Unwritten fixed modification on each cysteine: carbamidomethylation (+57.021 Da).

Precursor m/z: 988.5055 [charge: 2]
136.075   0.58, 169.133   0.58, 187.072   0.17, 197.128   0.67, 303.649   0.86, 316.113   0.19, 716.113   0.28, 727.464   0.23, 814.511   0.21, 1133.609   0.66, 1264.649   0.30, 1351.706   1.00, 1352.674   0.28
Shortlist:
- GEEPVISMGFDSPLAVLSK - 90%
Modifications: none
Calculated mass: 1974.9972 Da
Mass error: -0.4 ppm
Matched intensity: 67%
Backbone bonds with an ion: 7 of 18
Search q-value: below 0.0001
Organism: Streptococcus mutans
Measured neutral mass: 1974.996 Da
Stretches of unproven order: G1-E2, P4-I6, G9-D11, P13-K19
Peaks accounted for: y13 at 1351.706 | internal-PV at 197.128 | y11 at 1133.609 | internal-PV-CO at 169.133 | y12 at 1264.649 | y7 at 727.464 | y8 at 814.511 | b3 at 316.113 | b2 at 187.072

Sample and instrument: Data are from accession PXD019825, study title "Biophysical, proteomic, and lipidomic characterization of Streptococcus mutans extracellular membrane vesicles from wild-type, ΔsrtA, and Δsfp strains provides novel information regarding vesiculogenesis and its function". The sample was prepared from Streptococcus mutans serotype C. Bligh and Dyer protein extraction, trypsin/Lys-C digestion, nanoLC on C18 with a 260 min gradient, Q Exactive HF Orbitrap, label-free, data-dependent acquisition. Sample details: material: cytoplasmic membrane; medium: Terleckyj defined medium; genotype: srtA deletion. Proteolysis: trypsin. Acquisition instrument: Q Exactive HF.